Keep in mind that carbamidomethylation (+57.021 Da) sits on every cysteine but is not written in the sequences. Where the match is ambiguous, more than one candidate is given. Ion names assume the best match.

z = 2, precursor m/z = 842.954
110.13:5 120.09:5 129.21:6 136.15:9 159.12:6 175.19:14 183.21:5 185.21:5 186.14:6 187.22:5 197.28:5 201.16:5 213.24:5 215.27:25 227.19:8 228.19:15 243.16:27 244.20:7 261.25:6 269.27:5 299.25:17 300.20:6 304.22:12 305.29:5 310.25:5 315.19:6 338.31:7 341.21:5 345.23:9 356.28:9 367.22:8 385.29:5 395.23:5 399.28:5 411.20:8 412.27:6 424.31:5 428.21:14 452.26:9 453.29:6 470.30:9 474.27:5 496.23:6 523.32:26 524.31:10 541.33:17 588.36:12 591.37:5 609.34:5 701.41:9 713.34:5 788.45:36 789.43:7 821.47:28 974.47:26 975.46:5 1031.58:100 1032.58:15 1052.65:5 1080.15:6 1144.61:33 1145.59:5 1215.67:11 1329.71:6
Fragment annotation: 175.19 [y1 +R], 345.23 [y3 +AV], 474.27 [y4 +E], 588.36 [y5 +N], 701.41 [y6 +I], 788.45 [y7 +S], 974.47 [y8 +W], 1031.58 [y9 +G], 1144.61 [y10 +L], 1215.67 [y11 +A], 1329.71 [y12 +N], 243.16 [b2 +EL], 356.28 [b3 +L], 470.30 [b4 +N], 541.33 [b5 +A], 338.31 [b3-H2O], 452.26 [b4-H2O], 523.32 [b5-H2O], 215.27 [a2], 159.12 [W immonium], 789.43 [y7 iso1], 975.46 [y8 iso1], 1032.58 [y9 iso1], 1145.59 [y10 iso1]
Candidate sequences:
1. ELLNALGWSINEAVR | 0.99
Modified residues: none; Matched intensity: 60%; Backbone bonds with an ion: 12 of 14; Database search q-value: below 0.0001; Protein's organism: Salmonella phage; Order taken from the database: E1-L2, A13-V14

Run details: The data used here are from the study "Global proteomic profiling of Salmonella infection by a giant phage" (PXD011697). This one is from Salmonella phage SPN3US. Sample details: material: cells; medium: M9CA medium with glucose. enzyme=trypsin. Source instrument: Orbitrap Fusion Lumos. Fragment m/z values are accurate only to about 0.5.